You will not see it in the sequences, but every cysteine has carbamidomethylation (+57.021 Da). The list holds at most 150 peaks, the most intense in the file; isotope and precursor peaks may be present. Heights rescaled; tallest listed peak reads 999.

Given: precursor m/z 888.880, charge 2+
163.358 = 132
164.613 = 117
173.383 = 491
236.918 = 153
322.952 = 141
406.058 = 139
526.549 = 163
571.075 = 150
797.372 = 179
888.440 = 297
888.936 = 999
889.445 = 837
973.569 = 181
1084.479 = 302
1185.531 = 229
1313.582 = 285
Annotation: 797.37 -> y(7); 1084.48 -> y(10); 1185.53 -> y(11); 1313.58 -> y(13)
Best candidate: SM[Oxidation]QTGATDATSAFMEGR, probability 90%
Modified residues: oxidation on M2 | Molecular formula: C70H113N21O29S2 | Calculated monoisotopic mass: 1775.7454 Da | Backbone bonds with an ion: 4 of 16 | Species: Ferrimicrobium acidiphilum | Observed mass: 1775.745 Da

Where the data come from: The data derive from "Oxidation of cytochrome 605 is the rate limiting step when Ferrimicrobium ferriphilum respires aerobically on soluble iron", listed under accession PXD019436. Sample origin: Ferrimicrobium acidiphilum DSM 19497. Conditions of this sample: strain: DSM 19497; material: cells. Protease: trypsin. Instrument: Orbitrap Fusion, HCD.